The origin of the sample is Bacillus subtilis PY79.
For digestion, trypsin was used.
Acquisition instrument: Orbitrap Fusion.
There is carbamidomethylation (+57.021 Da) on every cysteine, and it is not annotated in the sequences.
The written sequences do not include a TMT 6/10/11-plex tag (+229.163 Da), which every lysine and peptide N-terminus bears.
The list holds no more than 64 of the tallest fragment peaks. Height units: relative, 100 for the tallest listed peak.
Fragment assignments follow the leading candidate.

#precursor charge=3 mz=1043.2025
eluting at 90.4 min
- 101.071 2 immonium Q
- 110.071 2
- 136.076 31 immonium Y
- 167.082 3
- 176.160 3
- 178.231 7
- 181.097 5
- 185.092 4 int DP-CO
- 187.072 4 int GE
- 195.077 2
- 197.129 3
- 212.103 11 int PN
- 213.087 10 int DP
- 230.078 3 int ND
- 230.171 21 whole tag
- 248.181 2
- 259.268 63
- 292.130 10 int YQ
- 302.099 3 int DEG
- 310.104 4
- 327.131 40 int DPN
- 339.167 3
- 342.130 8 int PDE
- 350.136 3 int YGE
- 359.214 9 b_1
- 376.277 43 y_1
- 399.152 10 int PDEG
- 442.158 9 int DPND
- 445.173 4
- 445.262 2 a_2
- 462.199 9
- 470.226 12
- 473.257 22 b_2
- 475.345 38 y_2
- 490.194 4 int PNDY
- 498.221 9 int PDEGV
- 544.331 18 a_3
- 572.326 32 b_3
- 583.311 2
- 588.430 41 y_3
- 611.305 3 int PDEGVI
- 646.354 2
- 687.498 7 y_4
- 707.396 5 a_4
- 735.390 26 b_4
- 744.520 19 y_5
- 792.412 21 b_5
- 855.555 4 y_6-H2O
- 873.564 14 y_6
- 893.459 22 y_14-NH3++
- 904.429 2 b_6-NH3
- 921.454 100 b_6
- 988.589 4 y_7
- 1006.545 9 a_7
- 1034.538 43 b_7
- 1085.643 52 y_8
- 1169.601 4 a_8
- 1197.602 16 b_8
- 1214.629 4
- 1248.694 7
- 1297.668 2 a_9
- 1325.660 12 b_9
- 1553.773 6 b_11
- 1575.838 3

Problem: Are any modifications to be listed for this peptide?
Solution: No modifications to list.

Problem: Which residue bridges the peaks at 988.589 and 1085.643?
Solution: Between the peaks lies a gap of 97.054, matching proline (P), for which the residue mass is 97.053.

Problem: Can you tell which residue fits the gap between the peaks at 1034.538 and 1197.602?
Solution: Observed 163.064, residue mass 163.063, matched to tyrosine (Y).

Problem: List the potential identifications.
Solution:
#1 ENVYGEIYQLDPNDYPDEGVIVK - very high, 99%

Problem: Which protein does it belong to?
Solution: Ribosomal protein L11 methyltransferase (prmA, P54460), residues 43 to 65.

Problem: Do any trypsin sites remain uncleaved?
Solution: Zero.

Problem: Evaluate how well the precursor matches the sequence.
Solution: Calculated m/z: 1043.2007; error: +1.7 ppm.